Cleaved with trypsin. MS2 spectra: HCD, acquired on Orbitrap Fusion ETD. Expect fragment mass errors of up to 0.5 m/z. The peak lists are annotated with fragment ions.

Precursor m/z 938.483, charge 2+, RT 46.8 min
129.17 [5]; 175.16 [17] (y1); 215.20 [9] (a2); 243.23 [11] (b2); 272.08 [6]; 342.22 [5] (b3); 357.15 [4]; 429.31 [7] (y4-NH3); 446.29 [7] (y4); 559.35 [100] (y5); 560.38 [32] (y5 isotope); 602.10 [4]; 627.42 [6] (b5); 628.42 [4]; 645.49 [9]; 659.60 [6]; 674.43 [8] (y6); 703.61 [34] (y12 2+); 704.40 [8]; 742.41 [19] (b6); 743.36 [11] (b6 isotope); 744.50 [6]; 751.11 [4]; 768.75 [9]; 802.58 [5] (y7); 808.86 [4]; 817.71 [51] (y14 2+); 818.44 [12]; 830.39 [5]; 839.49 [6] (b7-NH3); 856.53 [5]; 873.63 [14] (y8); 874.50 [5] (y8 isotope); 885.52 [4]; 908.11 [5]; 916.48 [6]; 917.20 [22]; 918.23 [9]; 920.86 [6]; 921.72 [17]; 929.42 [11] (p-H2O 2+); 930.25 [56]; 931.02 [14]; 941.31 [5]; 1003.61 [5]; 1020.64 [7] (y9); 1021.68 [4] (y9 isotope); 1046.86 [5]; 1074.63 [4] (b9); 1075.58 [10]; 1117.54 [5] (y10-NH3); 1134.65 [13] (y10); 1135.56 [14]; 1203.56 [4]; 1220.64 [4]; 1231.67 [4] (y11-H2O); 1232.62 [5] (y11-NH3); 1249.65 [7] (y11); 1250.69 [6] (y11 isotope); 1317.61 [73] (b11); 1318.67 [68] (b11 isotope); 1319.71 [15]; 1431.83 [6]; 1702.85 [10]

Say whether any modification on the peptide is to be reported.
No, none to report.

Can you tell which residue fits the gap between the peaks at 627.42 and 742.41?
The separation is 114.99, consistent with aspartate (D) at residue mass 115.03.

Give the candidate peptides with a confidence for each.
LEVERDNFAQDLGTLR
Reliability: 99%
Next best: none

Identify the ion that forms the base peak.
m/z 559.35 represents y5, namely the last 5 residues (LGTLR), charge 1+.

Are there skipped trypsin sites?
The missed-cleavage count is 1, with no cut after R5.